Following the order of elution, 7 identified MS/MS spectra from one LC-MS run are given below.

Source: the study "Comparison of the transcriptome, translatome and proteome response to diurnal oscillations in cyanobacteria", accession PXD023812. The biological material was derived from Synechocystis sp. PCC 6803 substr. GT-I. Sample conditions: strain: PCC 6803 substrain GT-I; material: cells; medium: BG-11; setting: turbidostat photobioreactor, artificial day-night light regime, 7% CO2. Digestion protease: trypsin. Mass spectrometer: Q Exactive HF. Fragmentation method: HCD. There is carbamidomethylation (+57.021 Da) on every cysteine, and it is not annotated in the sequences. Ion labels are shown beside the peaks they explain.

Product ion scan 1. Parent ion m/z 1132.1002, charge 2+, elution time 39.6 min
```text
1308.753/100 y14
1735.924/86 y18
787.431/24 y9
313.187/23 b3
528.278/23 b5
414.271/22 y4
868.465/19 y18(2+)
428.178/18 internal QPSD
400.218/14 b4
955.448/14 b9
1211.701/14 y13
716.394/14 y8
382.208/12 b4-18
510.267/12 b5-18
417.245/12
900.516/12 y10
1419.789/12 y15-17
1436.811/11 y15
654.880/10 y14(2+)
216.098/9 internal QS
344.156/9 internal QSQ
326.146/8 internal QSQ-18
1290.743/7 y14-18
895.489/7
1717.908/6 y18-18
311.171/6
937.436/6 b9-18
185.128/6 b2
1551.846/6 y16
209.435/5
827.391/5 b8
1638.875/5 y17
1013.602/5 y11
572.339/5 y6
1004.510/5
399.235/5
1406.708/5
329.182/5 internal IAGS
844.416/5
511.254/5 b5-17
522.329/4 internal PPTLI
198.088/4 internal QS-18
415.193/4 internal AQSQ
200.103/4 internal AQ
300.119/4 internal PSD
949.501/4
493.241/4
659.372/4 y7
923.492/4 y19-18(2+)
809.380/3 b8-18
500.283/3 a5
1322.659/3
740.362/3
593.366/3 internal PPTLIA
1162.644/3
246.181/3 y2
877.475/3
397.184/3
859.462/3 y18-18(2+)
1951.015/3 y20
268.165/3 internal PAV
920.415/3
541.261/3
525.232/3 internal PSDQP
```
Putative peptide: LAQSQPSDQPPTLIAGSGTPAVK, 99%

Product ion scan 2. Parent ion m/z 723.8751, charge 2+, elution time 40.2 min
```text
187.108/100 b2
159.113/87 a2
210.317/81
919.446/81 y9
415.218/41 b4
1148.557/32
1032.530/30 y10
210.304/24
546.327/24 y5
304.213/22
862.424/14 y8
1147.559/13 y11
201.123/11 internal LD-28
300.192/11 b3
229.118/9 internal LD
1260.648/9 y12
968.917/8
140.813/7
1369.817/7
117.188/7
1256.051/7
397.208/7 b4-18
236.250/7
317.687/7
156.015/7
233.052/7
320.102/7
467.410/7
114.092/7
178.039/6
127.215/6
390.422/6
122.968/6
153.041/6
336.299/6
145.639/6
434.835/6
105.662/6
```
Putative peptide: SVLDIGSNDGTQLK, 90%

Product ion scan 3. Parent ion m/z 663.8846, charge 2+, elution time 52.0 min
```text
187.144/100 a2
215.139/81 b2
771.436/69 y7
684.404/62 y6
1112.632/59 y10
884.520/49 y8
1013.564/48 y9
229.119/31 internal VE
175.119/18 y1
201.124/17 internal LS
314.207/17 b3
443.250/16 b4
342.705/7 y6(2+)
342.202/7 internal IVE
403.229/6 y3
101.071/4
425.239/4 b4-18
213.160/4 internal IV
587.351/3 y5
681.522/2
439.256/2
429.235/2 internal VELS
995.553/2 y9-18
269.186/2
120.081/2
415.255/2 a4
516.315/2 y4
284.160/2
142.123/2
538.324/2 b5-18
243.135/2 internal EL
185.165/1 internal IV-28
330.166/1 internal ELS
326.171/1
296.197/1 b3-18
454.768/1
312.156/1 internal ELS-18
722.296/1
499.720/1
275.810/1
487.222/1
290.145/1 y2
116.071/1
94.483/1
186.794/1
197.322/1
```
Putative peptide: TIVELSPAILDR, 99%

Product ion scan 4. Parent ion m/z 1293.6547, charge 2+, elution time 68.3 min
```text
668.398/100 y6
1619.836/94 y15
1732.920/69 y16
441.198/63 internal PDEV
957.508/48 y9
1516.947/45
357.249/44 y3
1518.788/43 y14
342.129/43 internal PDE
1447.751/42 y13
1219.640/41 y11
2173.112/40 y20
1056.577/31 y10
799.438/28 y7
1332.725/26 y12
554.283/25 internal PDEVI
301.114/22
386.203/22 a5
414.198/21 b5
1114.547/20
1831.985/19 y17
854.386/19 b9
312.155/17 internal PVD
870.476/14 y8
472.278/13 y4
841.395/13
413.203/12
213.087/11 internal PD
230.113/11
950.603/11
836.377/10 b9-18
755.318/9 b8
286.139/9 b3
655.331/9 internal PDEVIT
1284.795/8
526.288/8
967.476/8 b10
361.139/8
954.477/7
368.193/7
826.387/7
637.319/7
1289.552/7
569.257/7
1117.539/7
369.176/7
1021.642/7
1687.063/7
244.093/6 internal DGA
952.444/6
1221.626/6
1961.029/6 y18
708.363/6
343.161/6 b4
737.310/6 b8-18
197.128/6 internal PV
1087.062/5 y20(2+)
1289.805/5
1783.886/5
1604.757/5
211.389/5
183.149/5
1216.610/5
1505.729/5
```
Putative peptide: GLDGAPDEVITADLYVSAMPVDPLK, 99%

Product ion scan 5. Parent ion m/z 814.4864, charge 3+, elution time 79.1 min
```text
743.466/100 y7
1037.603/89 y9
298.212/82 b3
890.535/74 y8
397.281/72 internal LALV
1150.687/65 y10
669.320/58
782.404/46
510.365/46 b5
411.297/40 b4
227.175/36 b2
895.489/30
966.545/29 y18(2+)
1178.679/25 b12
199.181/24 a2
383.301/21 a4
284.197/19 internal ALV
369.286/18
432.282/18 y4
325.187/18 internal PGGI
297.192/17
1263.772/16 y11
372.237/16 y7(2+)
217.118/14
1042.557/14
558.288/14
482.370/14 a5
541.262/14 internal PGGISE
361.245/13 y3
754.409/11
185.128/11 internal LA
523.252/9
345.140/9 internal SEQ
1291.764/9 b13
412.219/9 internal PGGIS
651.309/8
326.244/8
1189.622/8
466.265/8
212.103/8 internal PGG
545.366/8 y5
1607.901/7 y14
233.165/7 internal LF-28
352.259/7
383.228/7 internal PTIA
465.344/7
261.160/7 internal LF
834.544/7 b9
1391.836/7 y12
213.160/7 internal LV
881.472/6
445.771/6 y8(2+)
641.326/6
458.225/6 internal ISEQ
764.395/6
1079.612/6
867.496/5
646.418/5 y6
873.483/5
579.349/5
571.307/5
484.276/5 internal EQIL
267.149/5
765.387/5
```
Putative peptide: ILALVPGGISEQILFFPTIATLK, 99%

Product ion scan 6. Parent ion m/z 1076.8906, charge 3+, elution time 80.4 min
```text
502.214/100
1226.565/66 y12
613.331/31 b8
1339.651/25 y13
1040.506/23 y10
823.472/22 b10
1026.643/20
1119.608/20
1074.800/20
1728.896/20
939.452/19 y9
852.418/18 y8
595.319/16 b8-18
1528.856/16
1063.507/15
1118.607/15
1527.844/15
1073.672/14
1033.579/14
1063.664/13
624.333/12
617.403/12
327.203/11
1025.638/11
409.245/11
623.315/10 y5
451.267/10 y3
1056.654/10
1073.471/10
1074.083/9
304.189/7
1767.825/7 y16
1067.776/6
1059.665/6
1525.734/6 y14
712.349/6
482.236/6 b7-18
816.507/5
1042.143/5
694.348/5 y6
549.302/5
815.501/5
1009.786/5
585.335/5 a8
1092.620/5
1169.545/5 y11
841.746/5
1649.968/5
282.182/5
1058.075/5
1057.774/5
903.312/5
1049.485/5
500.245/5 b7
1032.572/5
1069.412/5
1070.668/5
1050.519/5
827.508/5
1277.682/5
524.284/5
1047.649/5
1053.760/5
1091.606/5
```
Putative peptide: AGVGASGIPLPLLESVNQWLGETSGTAGDYLR, 90%

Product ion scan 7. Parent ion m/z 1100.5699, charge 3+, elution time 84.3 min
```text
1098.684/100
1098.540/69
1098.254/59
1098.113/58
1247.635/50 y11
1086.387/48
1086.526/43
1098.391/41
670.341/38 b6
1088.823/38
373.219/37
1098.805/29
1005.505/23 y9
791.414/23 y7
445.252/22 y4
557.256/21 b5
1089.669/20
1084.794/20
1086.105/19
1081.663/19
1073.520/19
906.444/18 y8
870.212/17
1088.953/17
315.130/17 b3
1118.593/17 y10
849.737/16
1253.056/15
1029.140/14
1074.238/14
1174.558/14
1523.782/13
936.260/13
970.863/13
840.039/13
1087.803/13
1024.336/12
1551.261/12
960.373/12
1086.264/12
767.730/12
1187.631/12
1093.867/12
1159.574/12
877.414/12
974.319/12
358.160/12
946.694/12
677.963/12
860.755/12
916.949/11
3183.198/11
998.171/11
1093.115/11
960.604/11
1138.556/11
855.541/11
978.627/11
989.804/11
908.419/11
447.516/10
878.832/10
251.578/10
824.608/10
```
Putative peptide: AQDLEIPILSVDQDTLTTVEIVDQAFGNVR, 90%